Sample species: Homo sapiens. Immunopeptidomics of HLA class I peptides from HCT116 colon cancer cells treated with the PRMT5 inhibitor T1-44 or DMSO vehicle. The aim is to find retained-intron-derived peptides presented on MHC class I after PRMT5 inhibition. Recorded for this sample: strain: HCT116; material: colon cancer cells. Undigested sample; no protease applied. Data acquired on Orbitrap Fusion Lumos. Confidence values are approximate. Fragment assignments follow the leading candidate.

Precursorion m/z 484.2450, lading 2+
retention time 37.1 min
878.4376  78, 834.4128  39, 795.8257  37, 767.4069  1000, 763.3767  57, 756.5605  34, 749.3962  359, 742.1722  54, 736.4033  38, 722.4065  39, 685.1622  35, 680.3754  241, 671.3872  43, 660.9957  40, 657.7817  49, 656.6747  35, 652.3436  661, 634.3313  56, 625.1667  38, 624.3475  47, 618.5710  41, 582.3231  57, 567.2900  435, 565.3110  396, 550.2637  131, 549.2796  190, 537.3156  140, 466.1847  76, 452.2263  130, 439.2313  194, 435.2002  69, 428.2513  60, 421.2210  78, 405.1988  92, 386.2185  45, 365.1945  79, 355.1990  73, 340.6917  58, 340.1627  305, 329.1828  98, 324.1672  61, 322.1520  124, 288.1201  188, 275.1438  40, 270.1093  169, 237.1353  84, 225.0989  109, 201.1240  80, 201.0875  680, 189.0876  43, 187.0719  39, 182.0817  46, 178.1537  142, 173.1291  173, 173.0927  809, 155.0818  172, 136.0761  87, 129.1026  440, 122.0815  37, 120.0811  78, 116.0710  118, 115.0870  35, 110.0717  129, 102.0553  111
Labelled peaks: y_1 +P (116.0710), y_3 +HS (340.1627), y_4 +V (439.2313), y_5 +Q (567.2900), y_6 +I (680.3754), y_6++ (340.6917), y_7 +S (767.4069), b_2 +AE (201.0875), b_3 +S (288.1201), y_3-H2O (322.1520), y_4-H2O (421.2210), y_5-H2O (549.2796), y_5-NH3 (550.2637), y_5-H2O++ (275.1438), y_7-H2O (749.3962), y_8-H2O (878.4376), b_3-H2O (270.1093), b_8-H2O (834.4128), a_2 (173.0927), SI-CO internal (173.1291), SI internal (201.1240), HS internal (225.0989), VH internal (237.1353), VHS internal (324.1672), SIQ internal (329.1828), QVH internal (365.1945), SIQV internal (428.2513), QVHS internal (452.2263), Imm-E (102.0553), Imm-H (110.0717)
ID: AESIQVHSP
Certainty: almost certain
Also possible: none close
Elemental formula: C41H66N12O15
Monoisotopic mass: 966.4771 Da
Mass error: -1.7 ppm
Matched intensity: 65%
Protein's organism: Homo sapiens
Measured neutral mass: 966.475 Da
Stretches of unproven order: A1-E2, H7-S8